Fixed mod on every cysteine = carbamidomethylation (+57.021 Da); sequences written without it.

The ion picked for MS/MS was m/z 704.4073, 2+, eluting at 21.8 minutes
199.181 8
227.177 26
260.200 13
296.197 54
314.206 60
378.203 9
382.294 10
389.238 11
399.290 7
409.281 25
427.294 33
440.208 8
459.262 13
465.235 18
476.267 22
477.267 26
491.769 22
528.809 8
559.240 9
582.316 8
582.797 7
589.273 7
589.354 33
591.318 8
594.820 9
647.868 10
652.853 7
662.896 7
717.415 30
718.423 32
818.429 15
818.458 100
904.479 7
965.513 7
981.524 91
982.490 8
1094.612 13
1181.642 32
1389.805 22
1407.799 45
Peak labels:
260.200 → y2 +LK
389.238 → y3 +E
476.267 → y4 +S
589.354 → y5 +L
717.415 → y6 +Q
818.458 → y7 +T
981.524 → y8 +Y
1094.612 → y9 +I
1181.642 → y10 +S
591.318 → y10++
647.868 → y11++ +I
227.177 → b2 +LI
314.206 → b3 +S
427.294 → b4 +I
582.316 → y10-H2O++
296.197 → b3-H2O
409.281 → b4-H2O
199.181 → a2
378.203 → internal IYT
465.235 → internal SIYT
477.267 → internal ISIY
Peptide: LISIYTQLSELK - 0.99
Molecular formula: C65H110N14O20
Bonds covered: 10 of 11
Protein: Low-affinity phosphate transporter PHO91 (PHO91, P27514)
Measured neutral mass: 1406.800 Da
Stretches of unproven order: L11-K12

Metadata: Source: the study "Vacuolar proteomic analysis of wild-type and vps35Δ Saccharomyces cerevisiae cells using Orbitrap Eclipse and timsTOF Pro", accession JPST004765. The sample was taken from Saccharomyces cerevisiae. Vacuoles isolated from stationary-phase yeast cells; label-free LC-MS/MS acquired on Orbitrap Eclipse and timsTOF Pro for cross-validation. Recorded for this sample: strain: BY4741; material: isolated vacuoles; genotype: wild type; time: stationary phase. The digestion used trypsin.